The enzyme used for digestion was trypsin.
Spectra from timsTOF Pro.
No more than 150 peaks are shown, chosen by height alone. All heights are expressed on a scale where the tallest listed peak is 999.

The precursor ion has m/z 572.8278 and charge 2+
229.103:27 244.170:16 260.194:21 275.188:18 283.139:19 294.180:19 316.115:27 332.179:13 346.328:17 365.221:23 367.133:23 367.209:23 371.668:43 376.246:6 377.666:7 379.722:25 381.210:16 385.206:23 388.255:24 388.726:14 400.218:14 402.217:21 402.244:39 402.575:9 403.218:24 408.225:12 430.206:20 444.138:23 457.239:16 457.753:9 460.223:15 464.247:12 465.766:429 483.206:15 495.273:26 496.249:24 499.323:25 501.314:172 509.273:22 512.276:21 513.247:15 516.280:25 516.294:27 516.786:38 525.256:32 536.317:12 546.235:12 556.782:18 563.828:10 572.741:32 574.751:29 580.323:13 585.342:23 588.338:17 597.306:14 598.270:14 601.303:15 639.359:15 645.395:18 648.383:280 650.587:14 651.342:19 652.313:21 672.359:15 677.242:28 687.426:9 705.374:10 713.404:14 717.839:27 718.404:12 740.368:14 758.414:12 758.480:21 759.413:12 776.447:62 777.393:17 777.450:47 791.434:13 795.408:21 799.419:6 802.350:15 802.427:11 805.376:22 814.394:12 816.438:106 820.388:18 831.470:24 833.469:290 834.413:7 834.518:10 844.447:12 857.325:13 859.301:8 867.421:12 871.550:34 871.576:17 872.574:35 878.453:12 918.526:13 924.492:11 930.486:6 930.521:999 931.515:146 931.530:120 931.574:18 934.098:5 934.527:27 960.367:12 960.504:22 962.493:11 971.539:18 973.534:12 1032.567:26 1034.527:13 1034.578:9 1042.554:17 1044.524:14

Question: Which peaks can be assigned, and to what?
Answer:
- y3, 402.244
- y4, 501.314
- y5, 648.383
- y6, 776.447
- y6^2, 388.726
- y7, 833.469
- y8, 930.521
- y8^2, 465.766
- y9^2, 516.280
- y7-NH3, 816.438
- b3-H2O, 294.180
- prec-H2O^2, 563.828
- int(PGQ), 283.139
- y6+i, 777.450
- y8+i, 931.530

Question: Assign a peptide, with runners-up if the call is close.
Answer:
1. LTPGQFVQVR (secure)